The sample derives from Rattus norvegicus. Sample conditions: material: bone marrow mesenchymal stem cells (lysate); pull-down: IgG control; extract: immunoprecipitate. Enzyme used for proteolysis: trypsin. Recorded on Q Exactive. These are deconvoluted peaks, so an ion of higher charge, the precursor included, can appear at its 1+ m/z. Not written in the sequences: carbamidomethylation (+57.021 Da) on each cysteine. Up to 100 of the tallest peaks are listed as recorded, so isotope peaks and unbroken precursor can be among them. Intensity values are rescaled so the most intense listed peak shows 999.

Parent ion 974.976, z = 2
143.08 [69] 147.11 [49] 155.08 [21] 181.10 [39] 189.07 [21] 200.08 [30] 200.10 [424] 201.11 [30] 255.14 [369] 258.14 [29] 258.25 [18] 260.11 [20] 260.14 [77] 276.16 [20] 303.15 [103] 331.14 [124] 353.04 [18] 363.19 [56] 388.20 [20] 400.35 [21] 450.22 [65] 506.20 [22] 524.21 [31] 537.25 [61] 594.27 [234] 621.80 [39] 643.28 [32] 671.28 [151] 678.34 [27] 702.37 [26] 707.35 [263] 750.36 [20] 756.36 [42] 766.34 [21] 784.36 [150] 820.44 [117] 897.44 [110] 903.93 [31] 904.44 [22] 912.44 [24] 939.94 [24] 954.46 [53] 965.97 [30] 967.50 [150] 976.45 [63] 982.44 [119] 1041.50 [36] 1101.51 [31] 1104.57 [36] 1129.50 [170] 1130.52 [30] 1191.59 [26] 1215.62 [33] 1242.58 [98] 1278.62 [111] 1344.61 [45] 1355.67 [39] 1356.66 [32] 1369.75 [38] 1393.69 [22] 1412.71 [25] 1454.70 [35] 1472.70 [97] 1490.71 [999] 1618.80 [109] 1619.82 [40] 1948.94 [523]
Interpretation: AAGMKPDSSHFILGSSSEK (almost certain)
Elemental formula: C83H133N23O29S
Bond coverage: 16 of 18
Residues the ladder does not order: P6-D7
Fragment annotation: 143.08 = b(2), 147.11 = y(1), 189.07 = internal GM, 200.10 = b(3), 201.11 = b(3) isotope, 258.14 = y(2)-H2O, 260.14 = internal MK, 276.16 = y(2), 303.15 = a(4), 331.14 = b(4), 363.19 = y(3), 388.20 = internal AGMK, 450.22 = y(4), 524.21 = internal PDSSH, 537.25 = y(5), 594.27 = y(6), 621.80 = b(12)²⁺, 671.28 = internal PDSSHF, 678.34 = b(13)²⁺, 707.35 = y(7), 820.44 = y(8), 903.93 = y(17)²⁺, 965.97 = p-H2O²⁺, 967.50 = y(9), 982.44 = b(10), 1101.51 = a(11), 1104.57 = y(10), 1129.50 = b(11), 1191.59 = y(11), 1242.58 = b(12), 1278.62 = y(12), 1355.67 = b(13), 1412.71 = b(14), 1472.70 = y(14)-H2O, 1490.71 = y(14), 1618.80 = y(15), 1948.94 = p